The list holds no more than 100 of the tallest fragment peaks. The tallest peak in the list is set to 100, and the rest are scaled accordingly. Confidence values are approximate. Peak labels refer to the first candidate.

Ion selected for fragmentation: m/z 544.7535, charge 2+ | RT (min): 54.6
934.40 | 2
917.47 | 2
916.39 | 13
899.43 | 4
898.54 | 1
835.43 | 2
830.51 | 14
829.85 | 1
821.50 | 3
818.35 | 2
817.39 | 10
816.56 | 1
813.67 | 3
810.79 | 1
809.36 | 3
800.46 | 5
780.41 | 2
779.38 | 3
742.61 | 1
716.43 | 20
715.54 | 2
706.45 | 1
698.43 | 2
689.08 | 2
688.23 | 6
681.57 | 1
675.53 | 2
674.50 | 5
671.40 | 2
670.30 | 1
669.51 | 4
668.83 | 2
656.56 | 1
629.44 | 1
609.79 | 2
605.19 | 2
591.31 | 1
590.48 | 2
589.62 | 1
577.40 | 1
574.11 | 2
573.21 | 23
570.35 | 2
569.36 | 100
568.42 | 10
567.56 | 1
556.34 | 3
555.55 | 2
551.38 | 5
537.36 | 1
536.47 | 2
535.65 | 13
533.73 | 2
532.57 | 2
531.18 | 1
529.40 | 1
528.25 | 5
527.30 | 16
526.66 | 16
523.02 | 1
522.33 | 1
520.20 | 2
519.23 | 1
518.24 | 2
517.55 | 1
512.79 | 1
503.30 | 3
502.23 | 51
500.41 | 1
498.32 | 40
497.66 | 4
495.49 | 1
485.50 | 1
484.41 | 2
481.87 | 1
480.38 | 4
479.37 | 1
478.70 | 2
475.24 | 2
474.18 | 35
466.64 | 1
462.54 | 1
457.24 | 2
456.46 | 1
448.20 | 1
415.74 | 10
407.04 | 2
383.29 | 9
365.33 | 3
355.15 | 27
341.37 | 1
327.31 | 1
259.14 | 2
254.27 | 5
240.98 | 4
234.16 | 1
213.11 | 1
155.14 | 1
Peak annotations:
m/z 254.27: y2
m/z 383.29: y3
m/z 498.32: y4
m/z 569.36: y5
m/z 716.43: y6
m/z 830.51: y7
m/z 415.74: y7++
m/z 259.14: b2
m/z 365.33: y3-H2O
m/z 551.38: y5-H2O
m/z 698.43: y6-H2O
m/z 355.15: b3-H2O
m/z 502.23: b4-H2O
m/z 573.21: b5-H2O
m/z 688.23: b6-H2O
m/z 817.39: b7-H2O
m/z 916.39: b8-H2O
m/z 535.65: precursor-H2O++
m/z 570.35: y5 13C
m/z 574.11: b5-H2O 13C
m/z 689.08: b6-H2O 13C
Putative peptide: EENFADEVK(+8) [0.99]
Calculated mass: 1087.4913 Da | Share of listed intensity explained: 62% | Backbone bonds with an ion: 6 of 8 | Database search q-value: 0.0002 | Neutral mass: 1087.492 Da | Order taken from the database: V8-K9

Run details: Species of origin: Staphylococcus aureus subsp. aureus str. Newman. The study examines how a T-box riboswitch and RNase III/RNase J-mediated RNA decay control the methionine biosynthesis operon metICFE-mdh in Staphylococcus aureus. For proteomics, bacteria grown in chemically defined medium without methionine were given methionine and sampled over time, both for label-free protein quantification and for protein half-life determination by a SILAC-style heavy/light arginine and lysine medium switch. The digestion used trypsin. Note that fragmentation was by CID. Fragments were measured at unit resolution, so match them within 0.5 m/z.